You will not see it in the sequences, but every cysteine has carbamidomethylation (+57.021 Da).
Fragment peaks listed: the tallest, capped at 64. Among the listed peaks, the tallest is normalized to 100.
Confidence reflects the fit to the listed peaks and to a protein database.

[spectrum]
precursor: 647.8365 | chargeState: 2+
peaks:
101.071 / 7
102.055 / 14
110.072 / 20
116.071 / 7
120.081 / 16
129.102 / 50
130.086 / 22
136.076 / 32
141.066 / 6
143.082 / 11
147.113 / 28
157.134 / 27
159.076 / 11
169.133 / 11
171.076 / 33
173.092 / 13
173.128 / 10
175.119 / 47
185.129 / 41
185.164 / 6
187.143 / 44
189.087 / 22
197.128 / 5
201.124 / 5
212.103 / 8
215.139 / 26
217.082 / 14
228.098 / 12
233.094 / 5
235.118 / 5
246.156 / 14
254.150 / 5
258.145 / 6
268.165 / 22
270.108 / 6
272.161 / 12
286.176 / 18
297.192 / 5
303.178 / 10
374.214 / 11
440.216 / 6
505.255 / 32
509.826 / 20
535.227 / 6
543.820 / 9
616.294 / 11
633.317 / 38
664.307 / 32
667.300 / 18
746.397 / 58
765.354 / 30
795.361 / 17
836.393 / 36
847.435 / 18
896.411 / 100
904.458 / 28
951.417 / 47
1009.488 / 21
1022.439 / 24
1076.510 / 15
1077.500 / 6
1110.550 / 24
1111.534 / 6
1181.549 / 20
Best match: IATITQNNYEK
Assignment confidence: near certain
Modified residues: none | Molecular formula: C56H91N15O20 | Precursor mass error: +1.5 ppm | Matched intensity: 37% | Bonds covered: 6 of 10 | Species: Trypanosoma brucei | Observed mass: 1293.658 Da
Peak labels:
  896.41 y7+
  129.10 y1-H2O+
  185.13 b2+
  136.08 imm(Y)
  505.26 y8++
  147.11 y1+
  157.13 a2+
  1110.55 y9+
  268.17 b3-H2O+
  130.09 y1-NH3+
  1009.49 y8+
  286.18 b3+
  667.30 y5+
  795.36 y6+
  102.06 imm(E)
  101.07 imm(Q)
  258.15 y2-H2O+

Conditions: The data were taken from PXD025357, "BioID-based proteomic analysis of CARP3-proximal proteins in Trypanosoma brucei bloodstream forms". The sample under study is from Trypanosoma brucei. Cleavage enzyme: trypsin. MS used: Q Exactive. The peak lists were processed by MaxQuant, which moves fragments of known charge to their 1+ m/z.